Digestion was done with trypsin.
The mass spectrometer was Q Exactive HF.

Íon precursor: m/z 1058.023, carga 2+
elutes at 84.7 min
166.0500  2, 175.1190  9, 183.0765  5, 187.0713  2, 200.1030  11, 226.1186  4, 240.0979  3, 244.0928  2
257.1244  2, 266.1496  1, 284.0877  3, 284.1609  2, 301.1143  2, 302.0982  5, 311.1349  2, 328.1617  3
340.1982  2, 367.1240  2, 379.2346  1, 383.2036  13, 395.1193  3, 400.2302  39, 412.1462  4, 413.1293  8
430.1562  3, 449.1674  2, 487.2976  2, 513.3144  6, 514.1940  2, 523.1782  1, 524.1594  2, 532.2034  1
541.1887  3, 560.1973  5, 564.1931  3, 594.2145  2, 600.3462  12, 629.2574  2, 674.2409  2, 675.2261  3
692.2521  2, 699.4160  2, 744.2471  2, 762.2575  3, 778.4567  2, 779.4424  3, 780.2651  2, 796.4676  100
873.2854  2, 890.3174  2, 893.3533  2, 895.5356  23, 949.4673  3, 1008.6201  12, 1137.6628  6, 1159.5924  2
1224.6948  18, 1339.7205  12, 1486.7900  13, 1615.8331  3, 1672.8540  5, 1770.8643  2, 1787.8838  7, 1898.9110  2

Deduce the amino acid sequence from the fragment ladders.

The neutral mass of the precursor (m/z 1058.023, 2+) is 2114.031 Da.

y ladder, read from the C-terminal end, beginning with water plus a proton (19.018):
y1 175.1190: +156.1012 = R
y3 400.2302: +225.1112 = a mass that would fit P + Q
y4 513.3144: +113.0842 = L/I
y5 600.3462: +87.0318 = S
y6 699.4160: +99.0698 = V
y7 796.4676: +97.0516 = P
y8 895.5356: +99.0680 = V
y9 1008.6201: +113.0845 = L/I
y10 1137.6628: +129.0427 = E
y11 1224.6948: +87.0320 = S
y12 1339.7205: +115.0257 = D
y13 1486.7900: +147.0695 = F
y14 1615.8331: +129.0431 = E
y15 1672.8540: +57.0209 = G
y16 1787.8838: +115.0298 = tentatively D
Last y -> MH+ (whole peptide): 327.15 = unidentified residues

b series | from N-terminus | start H+ (1.007):
b2 200.1030: +199.0957 = a mass that would fit A + Q
b3 328.1617: +128.0587 = Q
b? 629.2574: +301.0957 = a mass that would fit D + W

That gives (199.0957 Da)Q(115.0298 Da)GEFDSELVPVSL(225.1112 Da)R; these steps do not settle the rest. Read L as L or I.

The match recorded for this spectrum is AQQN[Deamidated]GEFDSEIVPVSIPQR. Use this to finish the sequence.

199.0957 = AQ (calculated 199.096)
115.0298 = N[Deamidated] (calculated 115.027)
225.1112 = PQ (calculated 225.111)
Whole peptide: calculated 2114.028 Da, measured 2114.031.

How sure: 99%
Identified fragments:
- 796.47: y7
- 400.23: y3
- 895.54: y8
- 1224.69: y11
- 383.20: y3-NH3
- 1486.79: y13
- 1339.72: y12
- 1008.62: y9
- 600.35: y5
- 200.10: b2
- 175.12: y1
- 1787.88: y16
- 513.31: y4
- 1137.66: y10
- 1672.85: y15
- 183.08: b2-NH3
- 302.10: internal N[Deamidated]GE
- 226.12: internal PQ
- 1615.83: y14
- 779.44: y7-NH3
- 328.16: b3
- 284.09: internal N[Deamidated]GE-H2O
- 430.16: internal QN[Deamidated]GE
- 949.47: y17-H2O²⁺
- 187.07: internal GE
- 449.17: internal N[Deamidated]GEF
- 311.13: b3-NH3
- 699.42: y6
- 257.12: internal QQ
- 284.16: internal PVS
- 778.46: y7-H2O
- 244.09: internal QN[Deamidated]
- 1770.86: y16-NH3
- 301.11: internal QN[Deamidated]G
- 1898.91: y17-NH3
- 629.26: b6
- 266.15: internal PVS-H2O